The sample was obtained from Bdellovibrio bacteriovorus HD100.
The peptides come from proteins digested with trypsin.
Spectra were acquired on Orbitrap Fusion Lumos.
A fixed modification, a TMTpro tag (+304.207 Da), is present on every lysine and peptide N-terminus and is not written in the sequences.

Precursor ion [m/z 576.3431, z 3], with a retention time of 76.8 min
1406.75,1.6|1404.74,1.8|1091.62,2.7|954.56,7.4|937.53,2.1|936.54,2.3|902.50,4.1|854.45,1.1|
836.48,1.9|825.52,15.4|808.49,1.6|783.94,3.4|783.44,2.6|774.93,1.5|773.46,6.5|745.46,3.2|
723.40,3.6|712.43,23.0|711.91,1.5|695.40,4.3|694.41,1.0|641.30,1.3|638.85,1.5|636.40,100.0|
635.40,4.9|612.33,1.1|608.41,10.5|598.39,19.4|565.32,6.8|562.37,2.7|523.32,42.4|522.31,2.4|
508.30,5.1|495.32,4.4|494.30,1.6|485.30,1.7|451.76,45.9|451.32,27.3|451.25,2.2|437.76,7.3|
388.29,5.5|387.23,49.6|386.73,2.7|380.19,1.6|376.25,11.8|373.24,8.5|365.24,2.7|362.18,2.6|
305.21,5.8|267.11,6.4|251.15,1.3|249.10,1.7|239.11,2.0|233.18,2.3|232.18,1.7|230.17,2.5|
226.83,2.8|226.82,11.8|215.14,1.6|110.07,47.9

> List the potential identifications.
AFLHELNFK
Confidence in the match: confident, 99%

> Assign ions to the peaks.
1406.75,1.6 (n/a)|1404.74,1.8 (n/a)|1091.62,2.7 (y6)|954.56,7.4 (y5)|937.53,2.1 (y5-NH3)|936.54,2.3 (y5-H2O)|902.50,4.1 (b5)|854.45,1.1 (n/a)|
836.48,1.9 (n/a)|825.52,15.4 (y4)|808.49,1.6 (y4-NH3)|783.94,3.4 (n/a)|783.44,2.6 (n/a)|774.93,1.5 (n/a)|773.46,6.5 (b4)|745.46,3.2 (n/a)|
723.40,3.6 (n/a)|712.43,23.0 (y3)|711.91,1.5 (n/a)|695.40,4.3 (y3-NH3)|694.41,1.0 (n/a)|641.30,1.3 (n/a)|638.85,1.5 (b8 2+)|636.40,100.0 (b3)|
635.40,4.9 (n/a)|612.33,1.1 (n/a)|608.41,10.5 (a3)|598.39,19.4 (y2)|565.32,6.8 (b7 2+)|562.37,2.7 (n/a)|523.32,42.4 (b2)|522.31,2.4 (n/a)|
508.30,5.1 (b6 2+)|495.32,4.4 (a2)|494.30,1.6 (n/a)|485.30,1.7 (n/a)|451.76,45.9 (b5 2+)|451.32,27.3 (y1)|451.25,2.2 (n/a)|437.76,7.3 (n/a)|
388.29,5.5 (n/a)|387.23,49.6 (b4 2+)|386.73,2.7 (n/a)|380.19,1.6 (int(LHE))|376.25,11.8 (b1)|373.24,8.5 (n/a)|365.24,2.7 (n/a)|362.18,2.6 (int(LHE-H2O))|
305.21,5.8 (intact tag)|267.11,6.4 (int(HE))|251.15,1.3 (int(LH))|249.10,1.7 (int(HE-H2O))|239.11,2.0 (int(HE-CO))|233.18,2.3 (n/a)|232.18,1.7 (n/a)|230.17,2.5 (n/a)|
226.83,2.8 (n/a)|226.82,11.8 (n/a)|215.14,1.6 (n/a)|110.07,47.9 (H immonium)

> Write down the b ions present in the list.
b1, b2, b3, b4, b5, b6, b7 and b8.

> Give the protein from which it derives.
DNA polymerase I (polA, Q6MPP6), residues 266 to 274.